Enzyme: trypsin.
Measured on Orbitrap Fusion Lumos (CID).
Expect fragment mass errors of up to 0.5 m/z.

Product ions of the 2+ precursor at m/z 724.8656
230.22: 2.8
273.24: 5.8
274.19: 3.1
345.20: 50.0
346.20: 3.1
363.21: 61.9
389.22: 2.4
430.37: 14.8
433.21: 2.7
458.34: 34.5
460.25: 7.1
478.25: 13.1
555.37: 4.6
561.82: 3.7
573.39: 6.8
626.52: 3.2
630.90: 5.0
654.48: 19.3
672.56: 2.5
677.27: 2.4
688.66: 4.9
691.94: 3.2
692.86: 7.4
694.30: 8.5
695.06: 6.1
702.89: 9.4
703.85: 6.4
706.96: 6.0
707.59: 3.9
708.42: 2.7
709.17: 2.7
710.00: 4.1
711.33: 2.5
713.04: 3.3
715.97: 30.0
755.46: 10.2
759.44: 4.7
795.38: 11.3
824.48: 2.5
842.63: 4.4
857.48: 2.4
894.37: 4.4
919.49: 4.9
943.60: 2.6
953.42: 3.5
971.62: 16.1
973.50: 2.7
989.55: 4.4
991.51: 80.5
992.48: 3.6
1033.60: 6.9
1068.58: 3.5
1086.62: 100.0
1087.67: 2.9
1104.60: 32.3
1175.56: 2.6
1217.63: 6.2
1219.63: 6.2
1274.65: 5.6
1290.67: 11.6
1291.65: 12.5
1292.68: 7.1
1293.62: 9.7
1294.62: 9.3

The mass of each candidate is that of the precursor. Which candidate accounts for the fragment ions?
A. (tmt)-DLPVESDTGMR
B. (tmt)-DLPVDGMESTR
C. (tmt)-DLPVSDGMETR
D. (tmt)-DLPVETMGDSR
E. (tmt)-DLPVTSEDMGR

It's E: (tmt)-DLPVTSEDMGR.

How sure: 99%
Ion assignments: {"b1": 345.20, "y3": 363.21, "a2": 430.37, "b2": 458.34, "y4-H2O": 460.25, "y4": 478.25, "b3": 555.37, "a4": 626.52, "b4": 654.48, "y6-NH3": 677.27, "y6": 694.30, "prec-H2O++": 715.97, "b5": 755.46, "y7": 795.38, "b6-H2O": 824.48, "b6": 842.63, "y8": 894.37, "a7": 943.60, "b7": 971.62, "y9-H2O": 973.50, "y9": 991.51, "y9 isotope": 992.48, "b8-H2O": 1068.58, "b8": 1086.62, "b8 isotope": 1087.67, "y10": 1104.60, "b9": 1217.63, "b10": 1274.65}